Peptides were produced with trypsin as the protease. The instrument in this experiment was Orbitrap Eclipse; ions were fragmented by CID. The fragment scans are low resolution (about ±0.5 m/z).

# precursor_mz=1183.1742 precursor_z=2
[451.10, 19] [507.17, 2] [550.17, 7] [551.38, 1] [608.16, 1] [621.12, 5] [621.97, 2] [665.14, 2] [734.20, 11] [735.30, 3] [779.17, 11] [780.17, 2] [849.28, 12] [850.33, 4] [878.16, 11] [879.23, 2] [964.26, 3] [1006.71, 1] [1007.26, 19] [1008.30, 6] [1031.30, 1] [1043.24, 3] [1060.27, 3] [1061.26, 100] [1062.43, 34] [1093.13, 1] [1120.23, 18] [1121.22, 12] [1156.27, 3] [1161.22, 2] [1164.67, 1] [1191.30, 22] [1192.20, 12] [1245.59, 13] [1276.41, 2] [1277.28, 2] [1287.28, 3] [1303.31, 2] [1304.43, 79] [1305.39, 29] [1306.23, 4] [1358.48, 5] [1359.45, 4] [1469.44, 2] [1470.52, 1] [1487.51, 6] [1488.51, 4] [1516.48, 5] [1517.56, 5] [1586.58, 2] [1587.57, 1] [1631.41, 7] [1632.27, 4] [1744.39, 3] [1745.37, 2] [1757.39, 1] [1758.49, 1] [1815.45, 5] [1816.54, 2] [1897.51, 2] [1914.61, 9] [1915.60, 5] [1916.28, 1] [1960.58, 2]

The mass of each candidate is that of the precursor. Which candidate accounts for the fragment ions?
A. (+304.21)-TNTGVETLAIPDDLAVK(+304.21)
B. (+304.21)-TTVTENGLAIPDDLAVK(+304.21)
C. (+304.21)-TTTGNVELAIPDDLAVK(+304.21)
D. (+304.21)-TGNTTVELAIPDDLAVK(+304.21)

C.

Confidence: confident, 99%
Assignments:
| m/z | ion |
|---|---|
| 451.10 | y1 |
| 550.17 | y2 |
| 621.12 | y3 |
| 734.20 | y4 |
| 849.28 | y5 |
| 964.26 | y6 |
| 1061.26 | y7 |
| 1245.59 | y9 |
| 1358.48 | y10 |
| 1487.51 | y11 |
| 1586.58 | y12 |
| 779.17 | b5 |
| 878.16 | b6 |
| 1007.26 | b7 |
| 1120.23 | b8 |
| 1191.30 | b9 |
| 1304.43 | b10 |
| 1516.48 | b12 |
| 1631.41 | b13 |
| 1914.61 | b16 |
| 1043.24 | y7-18 |
| 1156.27 | y8-18 |
| 1469.44 | y11-18 |
| 1287.28 | b10-17 |
| 1276.41 | a10 |
| 621.97 | y3 isotope |
| 735.30 | y4 isotope |
| 780.17 | b5 isotope |
| 1008.30 | b7 isotope |
| 1062.43 | y7 isotope |
| 1121.22 | b8 isotope |
| 1192.20 | b9 isotope |
| 1305.39 | b10 isotope |
| 1359.45 | y10 isotope |
| 1517.56 | b12 isotope |
| 1587.57 | y12 isotope |
| 1632.27 | b13 isotope |
| 1915.60 | b16 isotope |